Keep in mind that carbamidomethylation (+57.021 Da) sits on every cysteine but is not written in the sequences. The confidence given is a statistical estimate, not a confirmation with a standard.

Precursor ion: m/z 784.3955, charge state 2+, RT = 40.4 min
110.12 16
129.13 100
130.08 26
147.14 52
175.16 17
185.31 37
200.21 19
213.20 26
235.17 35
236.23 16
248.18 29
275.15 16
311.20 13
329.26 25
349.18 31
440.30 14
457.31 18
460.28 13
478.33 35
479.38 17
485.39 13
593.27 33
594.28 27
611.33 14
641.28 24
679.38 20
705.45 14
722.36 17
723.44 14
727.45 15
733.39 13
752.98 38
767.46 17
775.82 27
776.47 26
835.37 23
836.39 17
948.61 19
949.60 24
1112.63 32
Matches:
* KAEQYLLEN[+0.9840]ETTK: secure
Molecular formula: C68H110N16O26; Theoretical neutral mass: 1566.7777 Da; Intensity explained: 48%; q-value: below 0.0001; Order taken from the database: K1-A2
Fragment assignments: 129.13 [y1-H2O] | 147.14 [y1] | 200.21 [b2] | 248.18 [y2] | 311.20 [b3-H2O] | 329.26 [b3] | 349.18 [y3] | 440.30 [b4-NH3] | 457.31 [b4] | 460.28 [y4-H2O] | 478.33 [y4] | 593.27 [y5] | 611.33 [y10-H2O²⁺] | 722.36 [y6] | 733.39 [b6] | 835.37 [y7] | 948.61 [y8]

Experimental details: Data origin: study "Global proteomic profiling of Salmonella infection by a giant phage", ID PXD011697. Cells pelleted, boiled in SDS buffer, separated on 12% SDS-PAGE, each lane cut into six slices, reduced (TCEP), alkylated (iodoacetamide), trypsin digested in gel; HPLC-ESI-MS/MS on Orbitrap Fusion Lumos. Conditions of this sample: organism: Salmonella enterica serovar Typhimurium; material: cells; medium: M9CA medium with glucose. Digestion was done with trypsin. Data were collected on Orbitrap Fusion Lumos. Fragments were measured at unit resolution, so match them within 0.5 m/z.